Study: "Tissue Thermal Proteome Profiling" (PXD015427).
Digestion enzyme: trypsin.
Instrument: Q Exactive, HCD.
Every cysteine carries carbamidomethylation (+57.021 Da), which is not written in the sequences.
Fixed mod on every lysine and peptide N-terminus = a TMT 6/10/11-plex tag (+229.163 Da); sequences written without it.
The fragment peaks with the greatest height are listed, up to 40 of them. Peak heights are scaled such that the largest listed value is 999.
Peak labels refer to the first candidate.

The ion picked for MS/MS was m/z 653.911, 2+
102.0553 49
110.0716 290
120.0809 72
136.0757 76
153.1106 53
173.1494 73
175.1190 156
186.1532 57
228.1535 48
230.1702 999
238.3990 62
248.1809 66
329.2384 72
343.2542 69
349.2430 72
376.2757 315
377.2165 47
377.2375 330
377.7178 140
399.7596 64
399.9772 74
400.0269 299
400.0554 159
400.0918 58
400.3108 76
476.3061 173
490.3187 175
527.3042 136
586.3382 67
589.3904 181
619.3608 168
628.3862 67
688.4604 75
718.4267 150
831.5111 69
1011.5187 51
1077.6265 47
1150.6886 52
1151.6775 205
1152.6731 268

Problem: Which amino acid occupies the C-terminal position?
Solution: Lysine (K).

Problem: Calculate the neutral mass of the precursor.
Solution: The calculation (m/z − 1.00728) × 2 returns 1305.807 Da.

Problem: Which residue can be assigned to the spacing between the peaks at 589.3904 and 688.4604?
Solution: Between the peaks lies a gap of 99.0700, matching valine (V), for which the residue mass is 99.0684.

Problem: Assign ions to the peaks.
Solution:
y(1) 376.2757
y(2) 490.3187
y(3) 619.3608
y(4) 718.4267
y(5) 831.5111
b(1) 377.2375
b(2) 476.3061
b(3) 589.3904
b(4) 688.4604
a(1) 349.2430
imm E 102.0553
imm F 120.0809
tag ion 230.1702

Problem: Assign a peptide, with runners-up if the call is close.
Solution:
1. FVLVENK (99%)

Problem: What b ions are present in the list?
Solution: b1, b2, b3 and b4.

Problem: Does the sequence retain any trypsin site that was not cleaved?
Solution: The peptide contains none.